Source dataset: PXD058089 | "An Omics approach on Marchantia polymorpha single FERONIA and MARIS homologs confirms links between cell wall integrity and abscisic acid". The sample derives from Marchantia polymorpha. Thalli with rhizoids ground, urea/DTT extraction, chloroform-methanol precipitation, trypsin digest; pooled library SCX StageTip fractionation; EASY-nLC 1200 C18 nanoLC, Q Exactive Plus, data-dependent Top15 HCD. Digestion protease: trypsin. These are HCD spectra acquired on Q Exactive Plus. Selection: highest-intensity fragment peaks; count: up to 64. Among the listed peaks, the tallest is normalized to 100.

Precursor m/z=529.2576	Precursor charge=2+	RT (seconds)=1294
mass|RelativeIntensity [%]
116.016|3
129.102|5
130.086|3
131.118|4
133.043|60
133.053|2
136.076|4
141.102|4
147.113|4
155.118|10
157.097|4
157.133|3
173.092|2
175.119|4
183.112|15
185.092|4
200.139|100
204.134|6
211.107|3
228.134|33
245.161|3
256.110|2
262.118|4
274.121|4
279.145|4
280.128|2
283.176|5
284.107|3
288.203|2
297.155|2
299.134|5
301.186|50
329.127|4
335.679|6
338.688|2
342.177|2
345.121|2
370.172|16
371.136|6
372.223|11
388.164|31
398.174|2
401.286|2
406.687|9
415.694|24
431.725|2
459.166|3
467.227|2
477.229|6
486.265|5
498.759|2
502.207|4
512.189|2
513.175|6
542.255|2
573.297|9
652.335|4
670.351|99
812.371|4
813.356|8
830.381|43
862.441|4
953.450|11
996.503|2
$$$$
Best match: NLC[+57.0215]PSNAPGK
ID confidence: confident
Modifications: carbamidomethylation on C3; Elemental formula: C43H72N14O15S; Monoisotopic mass: 1056.5022 Da; Bond coverage: 8 of 9; Organism: Marchantia polymorpha; Order taken from the database: N1-L2
Identified fragments:
129.102 y1-H2O
130.086 y1-NH3
133.043 C(cam) immonium
147.113 y1
157.097 internal PS-CO
185.092 internal PS
200.139 a2
204.134 y2
211.107 b2-NH3
228.134 b2
274.121 internal LC[+57.0215]
283.176 y3-H2O
299.134 internal PSN
301.186 y3
335.679 y7^2
345.121 internal C[+57.0215]PS
370.172 internal PSNA
371.136 b3-NH3
372.223 y4
388.164 b3
406.687 y8-H2O^2
415.694 y8^2
459.166 internal C[+57.0215]PSN
467.227 internal PSNAP
486.265 y5
573.297 y6
652.335 y7-H2O
670.351 y7
812.371 y8-H2O
813.356 y8-NH3
830.381 y8